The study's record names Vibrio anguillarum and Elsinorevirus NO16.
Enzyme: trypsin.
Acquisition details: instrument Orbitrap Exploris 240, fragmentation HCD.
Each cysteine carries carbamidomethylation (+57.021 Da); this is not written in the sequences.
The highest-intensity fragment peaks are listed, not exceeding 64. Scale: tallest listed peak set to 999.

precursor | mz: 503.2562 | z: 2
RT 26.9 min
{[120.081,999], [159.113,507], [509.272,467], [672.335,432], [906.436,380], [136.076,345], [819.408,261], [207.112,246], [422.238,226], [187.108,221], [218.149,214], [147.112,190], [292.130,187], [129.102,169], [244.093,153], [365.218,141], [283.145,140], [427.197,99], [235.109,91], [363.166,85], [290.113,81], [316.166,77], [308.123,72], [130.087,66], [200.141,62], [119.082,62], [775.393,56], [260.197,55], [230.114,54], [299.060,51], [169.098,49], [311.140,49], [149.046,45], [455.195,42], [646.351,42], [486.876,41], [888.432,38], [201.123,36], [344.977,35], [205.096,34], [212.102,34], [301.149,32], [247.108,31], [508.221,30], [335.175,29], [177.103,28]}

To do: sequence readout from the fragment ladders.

The neutral mass of the precursor (m/z 503.2562, 2+) is 1004.498 Da.

y series, read from the C-terminus, starting from water plus a proton (19.018):
y1 147.112: +128.094 = K
y2 218.149: +71.037 = A
y3 365.218: +147.069 = F
y4 422.238: +57.020 = G
y5 509.272: +87.034 = S
y6 672.335: +163.063 = Y
y7 819.408: +147.073 = F
y8 906.436: +87.028 = S
MH+ - last y ion: 99.07 = V

The sequence assigned to this spectrum is VSFYSGFAK, and its computed mass is 1004.497 Da.

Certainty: 99%
Assigned peaks:
120.081	F immonium
159.113	a2
509.272	y5
672.335	y6
906.436	y8
136.076	Y immonium
819.408	y7
207.112	int. SF-CO
422.238	y4
187.108	b2
218.149	y2
147.112	y1
292.130	int. SGF
129.102	y1-H2O
365.218	y3
283.145	int. FY-CO
235.109	int. SF
363.166	int. SGFA
290.113	int. YSG-H2O
316.166	b3-H2O
308.123	int. YSG
130.087	y1-NH3
200.141	y2-H2O
169.098	b2-H2O
311.140	int. FY
455.195	int. FYSG
888.432	y8-H2O
201.123	y2-NH3
205.096	int. GF
177.103	int. GF-CO